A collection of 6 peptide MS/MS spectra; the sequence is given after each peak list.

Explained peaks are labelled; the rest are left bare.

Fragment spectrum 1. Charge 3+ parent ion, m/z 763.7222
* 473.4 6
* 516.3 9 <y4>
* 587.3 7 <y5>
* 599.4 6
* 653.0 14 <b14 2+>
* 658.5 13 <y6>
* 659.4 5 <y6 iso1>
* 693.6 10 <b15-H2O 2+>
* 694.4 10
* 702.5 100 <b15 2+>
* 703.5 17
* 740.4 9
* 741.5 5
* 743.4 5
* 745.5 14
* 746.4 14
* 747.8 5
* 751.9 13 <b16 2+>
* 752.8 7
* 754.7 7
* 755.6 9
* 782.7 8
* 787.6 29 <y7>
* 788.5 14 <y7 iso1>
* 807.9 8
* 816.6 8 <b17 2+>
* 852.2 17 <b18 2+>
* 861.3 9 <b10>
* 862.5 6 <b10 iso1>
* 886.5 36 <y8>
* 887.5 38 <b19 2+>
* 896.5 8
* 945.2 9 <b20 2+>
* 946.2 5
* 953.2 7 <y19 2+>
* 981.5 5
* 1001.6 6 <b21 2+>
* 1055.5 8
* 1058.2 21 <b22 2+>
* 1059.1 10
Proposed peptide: TGLIM[Oxidation]GSGGASNQNVVEAADILR (90%)
Mass error: +0.7 ppm; Measured neutral mass: 2288.145 Da

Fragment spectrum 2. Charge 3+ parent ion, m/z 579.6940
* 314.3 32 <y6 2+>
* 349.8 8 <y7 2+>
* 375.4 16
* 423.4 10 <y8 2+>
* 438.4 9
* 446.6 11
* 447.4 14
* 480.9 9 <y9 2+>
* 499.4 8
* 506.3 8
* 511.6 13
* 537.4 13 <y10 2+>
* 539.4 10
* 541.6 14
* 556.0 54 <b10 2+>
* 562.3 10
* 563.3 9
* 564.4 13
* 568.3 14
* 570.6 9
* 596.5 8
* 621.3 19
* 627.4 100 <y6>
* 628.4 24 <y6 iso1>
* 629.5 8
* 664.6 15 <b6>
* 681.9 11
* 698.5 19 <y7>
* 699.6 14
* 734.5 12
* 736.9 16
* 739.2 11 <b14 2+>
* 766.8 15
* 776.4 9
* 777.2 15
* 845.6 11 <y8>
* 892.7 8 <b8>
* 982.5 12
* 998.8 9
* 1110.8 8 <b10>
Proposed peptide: IKPIVILDFAPGVINK (90%)
Mass error: +0.1 ppm; Measured neutral mass: 1736.060 Da

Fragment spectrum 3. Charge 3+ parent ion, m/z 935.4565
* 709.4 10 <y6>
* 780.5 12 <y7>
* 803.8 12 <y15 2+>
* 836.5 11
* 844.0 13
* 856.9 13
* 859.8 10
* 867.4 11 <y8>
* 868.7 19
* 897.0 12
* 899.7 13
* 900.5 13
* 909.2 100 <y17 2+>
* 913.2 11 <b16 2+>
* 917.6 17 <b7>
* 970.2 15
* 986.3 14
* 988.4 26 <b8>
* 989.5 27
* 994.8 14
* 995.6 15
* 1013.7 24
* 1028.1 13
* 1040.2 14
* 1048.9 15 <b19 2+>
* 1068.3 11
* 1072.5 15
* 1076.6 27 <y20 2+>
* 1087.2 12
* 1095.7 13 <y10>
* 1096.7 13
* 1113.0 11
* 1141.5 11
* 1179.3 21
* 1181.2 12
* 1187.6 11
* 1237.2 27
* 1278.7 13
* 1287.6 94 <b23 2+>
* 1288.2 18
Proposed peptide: YVNEFYTAPNPQATIDLSAYNVTGR (90%)
Mass error: +0.8 ppm; Measured neutral mass: 2803.348 Da

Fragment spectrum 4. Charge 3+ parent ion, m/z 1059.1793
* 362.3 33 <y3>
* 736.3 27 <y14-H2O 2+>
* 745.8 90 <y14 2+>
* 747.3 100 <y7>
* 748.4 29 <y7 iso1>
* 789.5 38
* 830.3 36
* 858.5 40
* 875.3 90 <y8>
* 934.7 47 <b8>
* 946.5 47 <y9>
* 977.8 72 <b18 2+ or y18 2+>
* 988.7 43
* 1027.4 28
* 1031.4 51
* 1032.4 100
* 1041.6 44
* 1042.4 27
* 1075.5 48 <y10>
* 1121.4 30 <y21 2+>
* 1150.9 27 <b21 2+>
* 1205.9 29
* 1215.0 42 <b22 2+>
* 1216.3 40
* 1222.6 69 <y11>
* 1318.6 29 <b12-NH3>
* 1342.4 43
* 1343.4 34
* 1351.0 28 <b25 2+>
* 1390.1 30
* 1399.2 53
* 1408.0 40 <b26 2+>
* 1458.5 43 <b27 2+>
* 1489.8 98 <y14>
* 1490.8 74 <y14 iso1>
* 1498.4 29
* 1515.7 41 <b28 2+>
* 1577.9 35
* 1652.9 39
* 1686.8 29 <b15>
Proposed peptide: QEAHIELIASENYTSPAVM[Oxidation]EAQGSQLTNK (90%)
Mass error: +0.7 ppm; Measured neutral mass: 3174.516 Da

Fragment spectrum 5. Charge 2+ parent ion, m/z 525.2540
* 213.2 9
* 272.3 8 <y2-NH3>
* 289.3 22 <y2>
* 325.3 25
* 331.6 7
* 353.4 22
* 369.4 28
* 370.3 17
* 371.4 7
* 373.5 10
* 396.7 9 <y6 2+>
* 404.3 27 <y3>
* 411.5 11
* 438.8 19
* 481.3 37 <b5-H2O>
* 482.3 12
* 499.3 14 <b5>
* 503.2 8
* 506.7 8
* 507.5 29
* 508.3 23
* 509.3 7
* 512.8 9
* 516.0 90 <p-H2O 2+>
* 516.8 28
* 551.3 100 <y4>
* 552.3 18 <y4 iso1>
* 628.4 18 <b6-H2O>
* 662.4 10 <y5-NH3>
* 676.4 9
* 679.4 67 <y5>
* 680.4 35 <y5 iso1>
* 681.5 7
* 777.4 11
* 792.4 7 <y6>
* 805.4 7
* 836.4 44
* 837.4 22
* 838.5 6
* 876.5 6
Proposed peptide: EGALQFDNR (99%)
Mass error: -0.3 ppm; Measured neutral mass: 1048.493 Da

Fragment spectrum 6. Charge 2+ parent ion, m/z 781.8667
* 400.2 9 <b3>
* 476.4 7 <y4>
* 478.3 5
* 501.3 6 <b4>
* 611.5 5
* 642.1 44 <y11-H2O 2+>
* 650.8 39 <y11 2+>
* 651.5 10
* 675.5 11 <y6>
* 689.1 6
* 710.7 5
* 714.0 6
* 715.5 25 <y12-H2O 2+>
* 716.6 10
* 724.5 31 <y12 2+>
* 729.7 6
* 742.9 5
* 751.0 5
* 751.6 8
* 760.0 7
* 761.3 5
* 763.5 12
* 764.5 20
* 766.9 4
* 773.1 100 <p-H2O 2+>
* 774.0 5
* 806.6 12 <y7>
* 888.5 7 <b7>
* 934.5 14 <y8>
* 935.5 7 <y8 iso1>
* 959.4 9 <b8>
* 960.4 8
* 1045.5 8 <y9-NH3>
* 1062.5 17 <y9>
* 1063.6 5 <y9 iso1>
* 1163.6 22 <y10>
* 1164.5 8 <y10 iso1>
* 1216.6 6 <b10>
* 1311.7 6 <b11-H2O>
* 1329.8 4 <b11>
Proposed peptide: DFHTQQMAQELSK (99%)
Mass error: -0.4 ppm; Measured neutral mass: 1561.719 Da

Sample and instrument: The study covers Bathymodiolus thermophilus and Bathymodiolus azoricus. Sample details: material: gill tissue. The proteins were cleaved with trypsin. Fragment masses are of low resolution, good to about 0.5 m/z.